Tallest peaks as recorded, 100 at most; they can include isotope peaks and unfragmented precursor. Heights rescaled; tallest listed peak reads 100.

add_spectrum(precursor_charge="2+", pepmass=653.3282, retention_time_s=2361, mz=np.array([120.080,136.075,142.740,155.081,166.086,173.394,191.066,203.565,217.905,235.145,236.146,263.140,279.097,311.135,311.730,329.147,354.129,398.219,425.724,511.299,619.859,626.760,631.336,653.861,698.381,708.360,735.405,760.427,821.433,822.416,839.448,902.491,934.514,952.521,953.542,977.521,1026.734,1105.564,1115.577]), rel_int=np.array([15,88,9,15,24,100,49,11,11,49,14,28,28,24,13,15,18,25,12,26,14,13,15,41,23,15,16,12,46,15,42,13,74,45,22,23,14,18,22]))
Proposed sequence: EAQLFHILYDG
Confidence in the match: firm, 99%
Modified residues: none
Share of listed intensity explained: 53%
Bond coverage: 5 of 10
Organism: Ferrimicrobium acidiphilum
Peptide ends: one end was not made by the enzyme
Order taken from the database: E1-A2, L4-I7, D10-G11
Fragment matches: 120.080 Imm-F | 136.075 Imm-Y | 191.066 y2 | 279.097 int(YD) | 311.135 b3-H2O | 329.147 b3 | 354.129 y3 | 398.219 int(LFH) | 708.360 b6-H2O | 821.433 b7-H2O | 822.416 b7-NH3 | 839.448 b7 | 934.514 b8-H2O | 952.521 b8 | 977.521 y8 | 1105.564 y9 | 1115.577 b9

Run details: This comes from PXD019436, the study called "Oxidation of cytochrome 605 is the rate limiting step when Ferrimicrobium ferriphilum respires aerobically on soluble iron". The analysed material came from Ferrimicrobium acidiphilum DSM 19497. Experimental condition: run type: fraction series; strain: DSM 19497; material: cells; fraction: basic reverse phase fraction 10. The protease here was trypsin. The instrument in this experiment was Orbitrap Fusion; ions were fragmented by HCD.